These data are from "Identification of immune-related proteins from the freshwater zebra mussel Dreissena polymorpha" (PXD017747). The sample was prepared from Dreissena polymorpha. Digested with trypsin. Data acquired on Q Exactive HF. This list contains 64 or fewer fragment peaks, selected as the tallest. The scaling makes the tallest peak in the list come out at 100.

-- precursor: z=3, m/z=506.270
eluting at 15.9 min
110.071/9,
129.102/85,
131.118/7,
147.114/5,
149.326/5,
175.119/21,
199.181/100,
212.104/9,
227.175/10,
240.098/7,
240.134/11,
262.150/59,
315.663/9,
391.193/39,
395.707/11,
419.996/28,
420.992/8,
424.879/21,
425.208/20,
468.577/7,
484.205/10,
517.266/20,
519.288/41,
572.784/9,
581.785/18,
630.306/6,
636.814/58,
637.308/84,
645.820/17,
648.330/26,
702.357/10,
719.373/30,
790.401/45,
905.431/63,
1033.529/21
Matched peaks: y_1 (175.119); a_2 (199.181); b_2 (227.175); y_2 (262.150); y_5-18^2+ (315.663); y_3 (391.193); y_7^2+ (395.707); y_12^3+ (468.577); y_9^2+ (517.266); y_4 (519.288); y_10-18^2+ (572.784); y_10^2+ (581.785); y_11-18^2+ (636.814); y_11-17^2+ (637.308); y_11^2+ (645.820); y_5 (648.330); y_12^2+ (702.357); y_6 (719.373); y_7 (790.401); y_8 (905.431); y_9 (1033.529)
Best candidate: LLQEKDAAEKESR [very high, 99%]
Modifications: none; Molecular formula: C63H109N19O24; Theoretical neutral mass: 1515.7893 Da; Matched intensity: 75%; Backbone bonds with an ion: 12 of 12